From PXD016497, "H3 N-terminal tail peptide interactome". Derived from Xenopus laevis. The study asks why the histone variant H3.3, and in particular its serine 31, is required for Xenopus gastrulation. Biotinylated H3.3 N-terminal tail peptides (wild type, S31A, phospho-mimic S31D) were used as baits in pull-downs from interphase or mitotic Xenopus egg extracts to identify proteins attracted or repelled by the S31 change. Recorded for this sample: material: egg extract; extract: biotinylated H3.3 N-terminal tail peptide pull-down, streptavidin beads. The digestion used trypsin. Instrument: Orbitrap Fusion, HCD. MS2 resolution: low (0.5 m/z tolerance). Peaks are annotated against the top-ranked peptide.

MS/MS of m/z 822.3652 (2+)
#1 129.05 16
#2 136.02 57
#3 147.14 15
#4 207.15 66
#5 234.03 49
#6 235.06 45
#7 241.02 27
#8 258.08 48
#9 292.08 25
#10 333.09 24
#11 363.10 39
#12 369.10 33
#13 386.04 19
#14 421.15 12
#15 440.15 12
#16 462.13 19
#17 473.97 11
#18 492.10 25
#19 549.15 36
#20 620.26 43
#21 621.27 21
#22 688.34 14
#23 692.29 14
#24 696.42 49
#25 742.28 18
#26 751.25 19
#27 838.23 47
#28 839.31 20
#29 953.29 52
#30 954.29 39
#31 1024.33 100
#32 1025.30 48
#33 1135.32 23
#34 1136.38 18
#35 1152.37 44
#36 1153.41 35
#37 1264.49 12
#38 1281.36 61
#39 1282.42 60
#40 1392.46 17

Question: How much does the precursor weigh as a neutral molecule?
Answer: With 1.00728 as the proton mass, (m/z − 1.00728) × 2 = 1642.716 Da.

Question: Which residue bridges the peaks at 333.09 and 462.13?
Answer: The step is 129.04; glutamate (E) has residue mass 129.04 and matches it.

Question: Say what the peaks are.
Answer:
* 147.14 = y1 +K
* 234.03 = y2 +S
* 333.09 = y3 +V
* 462.13 = y4 +E
* 549.15 = y5 +S
* 620.26 = y6 +A
* 751.25 = y7 +M
* 838.23 = y8 +S
* 953.29 = y9 +D
* 1024.33 = y10 +A
* 1152.37 = y11 +Q
* 1281.36 = y12 +E
* 363.10 = b3 +AYQ
* 492.10 = b4 +E
* 129.05 = y1-H2O
* 1135.32 = y11-NH3
* 1264.49 = y12-NH3
* 473.97 = b4-H2O
* 207.15 = a2
* 1392.46 = b13-H2O or y13-NH3
* 136.02 = imm Y
* 621.27 = y6 isotope
* 839.31 = y8 isotope
* 954.29 = y9 isotope
* 1025.30 = y10 isotope
* 1136.38 = y11-NH3 isotope
* 1153.41 = y11 isotope
* 1282.42 = y12 isotope

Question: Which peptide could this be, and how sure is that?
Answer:
- AYQEQADSMASEVSK (prob. 99%)

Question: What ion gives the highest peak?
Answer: m/z 1024.33 is due to y10, that is, the last 10 residues (ADSMASEVSK), charge 1+.

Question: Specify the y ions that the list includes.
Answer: y1, y2, y3, y4, y5, y6, y7, y8, y9, y10, y11 and y12.

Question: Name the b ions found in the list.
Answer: b3 and b4.

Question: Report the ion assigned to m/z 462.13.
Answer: The annotation at m/z 462.13 is y4, which stands for the last 4 residues (EVSK), charge 1+.